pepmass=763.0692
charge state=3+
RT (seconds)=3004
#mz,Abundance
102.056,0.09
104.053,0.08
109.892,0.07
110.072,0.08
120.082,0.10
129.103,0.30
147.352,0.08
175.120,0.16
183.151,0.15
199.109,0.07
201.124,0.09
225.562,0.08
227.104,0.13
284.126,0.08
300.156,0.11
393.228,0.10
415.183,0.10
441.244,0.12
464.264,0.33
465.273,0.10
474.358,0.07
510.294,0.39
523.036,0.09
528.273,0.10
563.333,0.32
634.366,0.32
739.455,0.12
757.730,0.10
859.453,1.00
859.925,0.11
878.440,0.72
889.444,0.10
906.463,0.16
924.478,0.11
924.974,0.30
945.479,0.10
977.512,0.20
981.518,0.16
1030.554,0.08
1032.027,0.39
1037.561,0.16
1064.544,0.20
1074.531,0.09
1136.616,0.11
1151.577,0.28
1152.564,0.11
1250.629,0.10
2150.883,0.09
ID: IGEPIPESTIVSSVDEAVAFAR
Certainty: 99%
Modifications: none
Error: +5.0 ppm
Backbone bonds with an ion: 13 of 21
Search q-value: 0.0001
Protein match: Carbamoyl phosphate synthase large chain (carB, A0A1M6BTE4)
Position in protein: 137-158
Measured neutral mass: 2286.186 Da
Stretches of unproven order: I1-E3, P4-I5, P6-T9, D15-E16, F20-A21
Peak assignments:
- 175.120: y1
- 393.228: y3
- 464.264: y4
- 563.333: y5
- 634.366: y6
- 878.440: y8
- 977.512: y9
- 1064.544: y10
- 1151.577: y11
- 1250.629: y12
- 889.444: y17++
- 300.156: b3
- 510.294: b5
- 924.478: b9
- 1037.561: b10
- 1136.616: b11
- 906.463: b9-H2O
- 199.109: EP-CO internal
- 227.104: EP internal
- 284.126: GEP internal
- 415.183: PEST internal
- 528.273: PESTI internal
- 102.056: imm(E)
- 120.082: imm(F)

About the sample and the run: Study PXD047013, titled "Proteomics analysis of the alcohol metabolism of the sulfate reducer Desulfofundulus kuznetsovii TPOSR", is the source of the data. The sample was obtained from Desulfofundulus sp. TPOSR. Experimental condition: strain: TPOSR (DSM 110707); genome: GCF_011393055.1; material: cells; treatment: lactate (20 mM) as electron donor; time: mid-exponential phase. The proteins underwent trypsin digestion. Run on Orbitrap Exploris 480, fragmented with HCD.